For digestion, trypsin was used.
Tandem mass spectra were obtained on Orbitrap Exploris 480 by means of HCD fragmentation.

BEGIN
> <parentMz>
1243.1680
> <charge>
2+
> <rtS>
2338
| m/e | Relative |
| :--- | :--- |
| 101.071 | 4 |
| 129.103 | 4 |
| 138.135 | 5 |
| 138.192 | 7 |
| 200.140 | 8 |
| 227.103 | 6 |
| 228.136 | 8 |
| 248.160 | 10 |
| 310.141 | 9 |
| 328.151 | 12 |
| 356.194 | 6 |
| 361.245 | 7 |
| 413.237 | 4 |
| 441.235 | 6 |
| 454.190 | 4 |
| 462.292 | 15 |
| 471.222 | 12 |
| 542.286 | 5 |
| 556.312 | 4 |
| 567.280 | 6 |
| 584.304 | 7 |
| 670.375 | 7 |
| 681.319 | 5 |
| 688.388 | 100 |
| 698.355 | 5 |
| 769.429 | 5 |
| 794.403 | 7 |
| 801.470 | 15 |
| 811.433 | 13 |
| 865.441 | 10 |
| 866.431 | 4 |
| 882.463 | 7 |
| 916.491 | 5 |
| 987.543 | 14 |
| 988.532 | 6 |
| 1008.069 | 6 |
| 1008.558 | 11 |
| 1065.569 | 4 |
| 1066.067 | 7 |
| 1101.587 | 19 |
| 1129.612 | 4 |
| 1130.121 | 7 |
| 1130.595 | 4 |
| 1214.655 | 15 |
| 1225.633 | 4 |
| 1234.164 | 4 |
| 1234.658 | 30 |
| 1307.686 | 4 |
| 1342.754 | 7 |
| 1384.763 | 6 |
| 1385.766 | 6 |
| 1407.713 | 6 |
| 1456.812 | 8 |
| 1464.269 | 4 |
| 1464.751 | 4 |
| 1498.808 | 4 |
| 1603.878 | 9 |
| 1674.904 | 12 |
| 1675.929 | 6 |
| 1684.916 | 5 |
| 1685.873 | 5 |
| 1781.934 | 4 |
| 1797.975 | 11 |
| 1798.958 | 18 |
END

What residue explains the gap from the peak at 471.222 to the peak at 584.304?
The spacing of 113.082 matches leucine or isoleucine (L/I), whose residue mass is 113.084.

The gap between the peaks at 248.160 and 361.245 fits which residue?
Subtraction gives 113.085, which matches the residue mass of leucine or isoleucine (L/I) (113.084).

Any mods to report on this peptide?
The answer is no.

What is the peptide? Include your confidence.
NLQDLNLAFNKINGEIPETITK
Match probability: 99%

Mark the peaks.
688.388 [y6], 1234.658 [precursor-NH3²⁺], 1101.587 [y10], 462.292 [y4], 1214.655 [y11], 801.470 [y7], 987.543 [y9], 811.433 [b7], 1674.904 [y15], 328.151 [PET internal], 471.222 [b4], 1797.975 [b16], 248.160 [y2], 865.441 [b8-NH3], 1603.878 [y14], 310.141 [PET-H2O internal], 228.136 [b2], 1456.812 [y13], 200.140 [a2], 1130.121 [y20²⁺ isotope], 361.245 [y3], 1342.754 [y12], 882.463 [b8], 794.403 [b7-NH3], 584.304 [b5], 670.375 [y6-H2O], 1066.067 [y19²⁺ isotope], 1385.766 [b12 isotope], 441.235 [IPET internal], 1008.069 [y18²⁺], 356.194 [b3], 1384.763 [b12], 227.103 [PE internal], 567.280 [b5-NH3], 542.286 [PETIT internal], 681.319 [b6-NH3], 698.355 [b6], 454.190 [b4-NH3], 129.103 [y1-H2O], 1498.808 [b13], 1065.569 [y19²⁺], 101.071 [immonium Q], 1234.164 [precursor-H2O²⁺], 1129.612 [y20²⁺], 556.312 [a5]

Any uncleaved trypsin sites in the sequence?
The peptide has 1, after K11.

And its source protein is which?
Disease resistance R13L4/SHOC-2-like LRR domain-containing protein (Celly_0752, F0RCA7, Cellulophaga lytica), residues 90 to 111.

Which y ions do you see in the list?
y2, y3, y4, y6, y7, y9, y10, y11, y12, y13, y14, y15, y18, y19 and y20.